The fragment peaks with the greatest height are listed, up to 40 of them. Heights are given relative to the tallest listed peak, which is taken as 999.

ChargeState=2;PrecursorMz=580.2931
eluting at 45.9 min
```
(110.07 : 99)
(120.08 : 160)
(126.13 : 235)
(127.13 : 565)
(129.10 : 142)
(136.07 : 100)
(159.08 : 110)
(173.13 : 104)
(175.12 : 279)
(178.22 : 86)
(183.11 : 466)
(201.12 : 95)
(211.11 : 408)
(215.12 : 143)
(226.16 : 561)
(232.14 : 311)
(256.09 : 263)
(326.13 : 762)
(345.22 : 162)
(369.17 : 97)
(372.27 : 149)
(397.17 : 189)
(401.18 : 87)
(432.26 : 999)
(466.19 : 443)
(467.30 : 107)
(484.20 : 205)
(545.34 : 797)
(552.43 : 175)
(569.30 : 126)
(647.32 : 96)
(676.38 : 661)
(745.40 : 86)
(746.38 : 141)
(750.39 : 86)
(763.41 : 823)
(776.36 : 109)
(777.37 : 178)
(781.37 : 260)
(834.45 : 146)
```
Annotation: y1 = 175.12, y2 = 232.14, y3 = 345.22, y4 = 432.26, y5 = 545.34, y6 = 676.38, y7 = 763.41, y8 = 834.45, b2 = 211.11, b3 = 326.13, b4 = 397.17, b5 = 484.20, y2-NH3 = 215.12, y7-H2O = 745.40, y7-NH3 = 746.38, b5-H2O = 466.19, a2 = 183.11, a4 = 369.17, int(AS) = 159.08, int(LS-CO) = 173.13, int(LS) = 201.12
Ranking:
#1 [-17.0265]-QVDASMLSIGR	very strong, 99%
PTMs: cyclisation to pyroglutamate on the N-terminus
Elemental formula: C48H82N14O17S
Calculated monoisotopic mass: 1158.5703 Da
Share of listed intensity explained: 67%
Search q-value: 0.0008

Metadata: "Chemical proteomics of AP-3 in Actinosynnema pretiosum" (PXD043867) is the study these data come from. The sample derives from Actinosynnema pretiosum. Peptides were generated by digestion with trypsin. The mass spectrometer used was Orbitrap Fusion Lumos, with HCD as the fragmentation method.